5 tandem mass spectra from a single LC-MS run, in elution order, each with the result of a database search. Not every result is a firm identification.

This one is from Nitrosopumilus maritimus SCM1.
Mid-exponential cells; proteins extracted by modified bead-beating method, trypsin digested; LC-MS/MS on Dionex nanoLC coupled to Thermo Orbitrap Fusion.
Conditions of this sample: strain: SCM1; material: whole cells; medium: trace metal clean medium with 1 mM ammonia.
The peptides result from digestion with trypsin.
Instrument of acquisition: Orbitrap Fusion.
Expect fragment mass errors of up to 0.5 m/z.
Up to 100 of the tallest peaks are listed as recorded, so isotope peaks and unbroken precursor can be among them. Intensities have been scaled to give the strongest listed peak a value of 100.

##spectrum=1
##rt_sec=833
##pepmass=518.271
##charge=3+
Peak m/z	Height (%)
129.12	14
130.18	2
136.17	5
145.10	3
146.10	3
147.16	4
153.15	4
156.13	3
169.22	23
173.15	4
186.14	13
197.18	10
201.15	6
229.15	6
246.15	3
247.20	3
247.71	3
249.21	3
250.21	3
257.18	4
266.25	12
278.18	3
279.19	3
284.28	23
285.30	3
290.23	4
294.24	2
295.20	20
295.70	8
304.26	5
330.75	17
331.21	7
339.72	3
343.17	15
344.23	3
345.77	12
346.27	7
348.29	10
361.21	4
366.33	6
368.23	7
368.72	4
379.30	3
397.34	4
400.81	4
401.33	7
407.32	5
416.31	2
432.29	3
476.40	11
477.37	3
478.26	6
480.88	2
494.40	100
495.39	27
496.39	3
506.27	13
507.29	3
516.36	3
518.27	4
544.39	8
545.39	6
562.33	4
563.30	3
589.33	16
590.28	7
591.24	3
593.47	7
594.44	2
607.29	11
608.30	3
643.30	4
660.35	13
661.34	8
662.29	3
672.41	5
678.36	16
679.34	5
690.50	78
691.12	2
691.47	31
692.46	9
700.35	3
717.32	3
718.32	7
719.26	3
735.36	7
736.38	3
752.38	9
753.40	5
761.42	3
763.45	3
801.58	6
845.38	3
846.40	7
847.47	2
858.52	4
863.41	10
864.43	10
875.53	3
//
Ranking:
1. PMNYTAGQPVPLHK	99%
Stretches of unproven order: P1-M2
Ion assignments: 129.12 y1-18 | 136.17 Y immonium | 147.16 y1 | 201.15 a2 | 229.15 b2 | 266.25 y2-18 | 284.28 y2 | 343.17 b3 | 345.77 y6^2 | 397.34 y3 | 476.40 y4-18 | 494.40 y4 | 495.39 y4 13C | 506.27 b4 | 507.29 b4 13C | 589.33 b5-18 | 593.47 y5 | 594.44 y5 13C | 607.29 b5 | 608.30 b5 13C | 660.35 b6-18 | 678.36 b6 | 679.34 b6 13C | 690.50 y6 | 735.36 b7 | 736.38 b7 13C | 863.41 b8 | 875.53 y8

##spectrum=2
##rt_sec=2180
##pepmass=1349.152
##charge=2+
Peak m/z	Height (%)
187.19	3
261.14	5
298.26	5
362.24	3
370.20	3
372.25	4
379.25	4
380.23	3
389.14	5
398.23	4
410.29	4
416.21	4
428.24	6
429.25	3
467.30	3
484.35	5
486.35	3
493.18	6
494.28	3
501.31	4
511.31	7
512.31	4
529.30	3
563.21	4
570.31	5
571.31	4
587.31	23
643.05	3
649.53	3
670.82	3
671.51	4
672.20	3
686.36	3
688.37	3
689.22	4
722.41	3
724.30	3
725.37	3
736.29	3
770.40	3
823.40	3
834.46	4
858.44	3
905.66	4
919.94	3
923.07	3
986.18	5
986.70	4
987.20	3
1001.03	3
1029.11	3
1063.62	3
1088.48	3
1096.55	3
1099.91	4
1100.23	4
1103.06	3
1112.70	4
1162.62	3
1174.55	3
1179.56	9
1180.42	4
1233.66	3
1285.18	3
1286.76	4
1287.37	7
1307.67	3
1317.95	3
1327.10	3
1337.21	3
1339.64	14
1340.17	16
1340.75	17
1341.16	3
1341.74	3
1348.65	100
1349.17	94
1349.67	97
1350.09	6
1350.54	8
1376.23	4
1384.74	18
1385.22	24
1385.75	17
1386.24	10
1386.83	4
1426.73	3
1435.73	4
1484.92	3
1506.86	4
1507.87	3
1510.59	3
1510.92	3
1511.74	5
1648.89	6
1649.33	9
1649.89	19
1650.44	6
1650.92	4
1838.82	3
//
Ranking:
1. EC(+57.02)YIRPLAYYGYGTMGLTPTQNK picked at isotope +1	20%
2. GLEGAYMYEPDHTQIRGMMKTLR	15%
Ion assignments for the leading candidate: 261.14 y2 | 372.25 y3-17 | 389.14 y3 | 570.31 y5-17 | 587.31 y5 | 688.37 y6 | 722.41 b5 | 858.44 y8 | 1339.64 prec-18^2 | 1838.82 b15

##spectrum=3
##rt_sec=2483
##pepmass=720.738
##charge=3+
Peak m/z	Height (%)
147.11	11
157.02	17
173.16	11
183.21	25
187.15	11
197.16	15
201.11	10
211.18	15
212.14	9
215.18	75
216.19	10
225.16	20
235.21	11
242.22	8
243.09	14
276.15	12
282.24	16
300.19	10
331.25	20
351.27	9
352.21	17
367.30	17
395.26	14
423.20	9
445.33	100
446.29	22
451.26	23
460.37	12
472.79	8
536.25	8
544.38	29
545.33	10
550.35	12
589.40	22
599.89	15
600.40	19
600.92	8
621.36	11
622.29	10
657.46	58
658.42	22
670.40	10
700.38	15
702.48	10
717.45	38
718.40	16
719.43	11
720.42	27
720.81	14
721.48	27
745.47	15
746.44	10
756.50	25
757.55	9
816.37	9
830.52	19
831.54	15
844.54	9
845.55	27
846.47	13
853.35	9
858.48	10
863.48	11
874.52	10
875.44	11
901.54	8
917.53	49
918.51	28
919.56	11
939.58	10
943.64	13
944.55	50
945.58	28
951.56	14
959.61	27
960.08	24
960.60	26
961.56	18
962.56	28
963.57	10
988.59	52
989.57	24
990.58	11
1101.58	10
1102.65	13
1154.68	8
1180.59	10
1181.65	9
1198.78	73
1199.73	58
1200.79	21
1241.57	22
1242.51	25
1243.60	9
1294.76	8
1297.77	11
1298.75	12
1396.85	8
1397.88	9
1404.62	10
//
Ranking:
1. EIGLVN(+0.98)HVVPLASLQEEALK	85%
Stretches of unproven order: E1-I2, V5-H7, A18-L19
Ion assignments: 147.11 y1 | 215.18 a2 | 225.16 b2-18 | 242.22 y2-18 | 243.09 b2 | 282.24 b3-18 | 300.19 b3 | 331.25 y3 | 395.26 b4-18 | 460.37 y4 | 589.40 y5 | 599.89 y11^2 | 700.38 y6-17 | 717.45 y6 | 718.40 y6 13C | 830.52 y7 | 845.55 b8-18 | 863.48 b8 | 874.52 y16^2 | 917.53 y8 | 918.51 y8 13C | 944.55 b9-18 | 959.61 y18^2 | 962.56 b9 | 963.57 b9 13C | 988.59 y9 | 989.57 y9 13C | 1101.58 y10 | 1154.68 b11-18 | 1198.78 y11 | 1199.73 y11 13C | 1297.77 y12 | 1396.85 y13

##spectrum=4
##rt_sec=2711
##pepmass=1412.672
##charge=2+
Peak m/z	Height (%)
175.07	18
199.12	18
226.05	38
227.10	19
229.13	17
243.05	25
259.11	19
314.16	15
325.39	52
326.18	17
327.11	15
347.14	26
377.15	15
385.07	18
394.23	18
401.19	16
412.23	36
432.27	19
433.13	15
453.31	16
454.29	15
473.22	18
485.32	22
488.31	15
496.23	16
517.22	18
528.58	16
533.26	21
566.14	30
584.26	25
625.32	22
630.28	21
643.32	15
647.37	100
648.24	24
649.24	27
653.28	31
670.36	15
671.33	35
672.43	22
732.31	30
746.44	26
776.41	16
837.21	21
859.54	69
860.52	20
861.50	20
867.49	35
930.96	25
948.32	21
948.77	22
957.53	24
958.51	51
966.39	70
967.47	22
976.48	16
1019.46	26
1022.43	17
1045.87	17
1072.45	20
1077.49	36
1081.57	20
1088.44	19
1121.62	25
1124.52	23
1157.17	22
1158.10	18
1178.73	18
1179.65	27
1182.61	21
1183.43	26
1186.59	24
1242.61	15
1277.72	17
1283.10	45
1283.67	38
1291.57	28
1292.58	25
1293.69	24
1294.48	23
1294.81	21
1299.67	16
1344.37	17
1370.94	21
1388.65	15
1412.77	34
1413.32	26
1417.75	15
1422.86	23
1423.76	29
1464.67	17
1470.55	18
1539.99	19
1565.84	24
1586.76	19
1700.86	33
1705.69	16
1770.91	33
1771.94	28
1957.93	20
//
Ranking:
1. DGSPQVSPVWANYEDGYVLVNTAEGR picked at isotope +1	70%
2. DGSPQVSPVWAN(+0.98)YEDGYVLVNTAEGR	25%
Ion assignments for the leading candidate: 175.07 y1 | 432.27 y4 | 485.32 b5 | 533.26 y5 | 584.26 b6 | 643.32 a7 | 647.37 y6 | 648.24 y6 13C | 653.28 b7-18 | 671.33 b7 | 746.44 y7 | 859.54 y8 | 860.52 y8 13C | 867.49 b9 | 958.51 y9 | 1077.49 y19^2 | 1121.62 y10 | 1124.52 b11 | 1178.73 y11 | 1283.10 y23^2 | 1293.69 y12 | 1422.86 y13 | 1770.91 y16 | 1771.94 y16 13C

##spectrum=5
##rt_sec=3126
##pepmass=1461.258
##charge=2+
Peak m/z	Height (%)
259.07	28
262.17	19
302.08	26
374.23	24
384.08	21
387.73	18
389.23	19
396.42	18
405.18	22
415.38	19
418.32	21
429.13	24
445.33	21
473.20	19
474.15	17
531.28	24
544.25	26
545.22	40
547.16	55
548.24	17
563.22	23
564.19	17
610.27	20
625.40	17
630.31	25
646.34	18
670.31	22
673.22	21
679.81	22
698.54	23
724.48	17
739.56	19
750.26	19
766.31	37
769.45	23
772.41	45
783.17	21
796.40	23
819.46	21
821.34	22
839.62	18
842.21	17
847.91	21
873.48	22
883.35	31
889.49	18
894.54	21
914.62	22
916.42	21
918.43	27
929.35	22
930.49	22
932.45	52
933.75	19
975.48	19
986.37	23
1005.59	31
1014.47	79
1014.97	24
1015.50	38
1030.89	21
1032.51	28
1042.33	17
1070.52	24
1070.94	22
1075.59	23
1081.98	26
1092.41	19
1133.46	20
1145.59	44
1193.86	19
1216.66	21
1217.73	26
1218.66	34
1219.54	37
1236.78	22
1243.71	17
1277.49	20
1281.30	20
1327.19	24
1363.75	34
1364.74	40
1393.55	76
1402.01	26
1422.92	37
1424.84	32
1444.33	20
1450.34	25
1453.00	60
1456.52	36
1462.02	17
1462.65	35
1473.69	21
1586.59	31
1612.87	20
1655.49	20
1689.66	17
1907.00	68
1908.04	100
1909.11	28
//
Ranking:
1. IEVEAGDSNVPFTVVFANVGTQDITGIK picked at isotope +1	85%
Stretches of unproven order: I1-V10, P11-V15, N18-V19, G20-Q22, T25-K28
Ion assignments: 418.32 y4 | 531.28 y5 | 646.34 y6 | 932.45 y9 | 986.37 a10 | 1014.47 b10 | 1145.59 y11 | 1216.66 y12 | 1363.75 y13 | 1907.00 y18 | 1908.04 y18 13C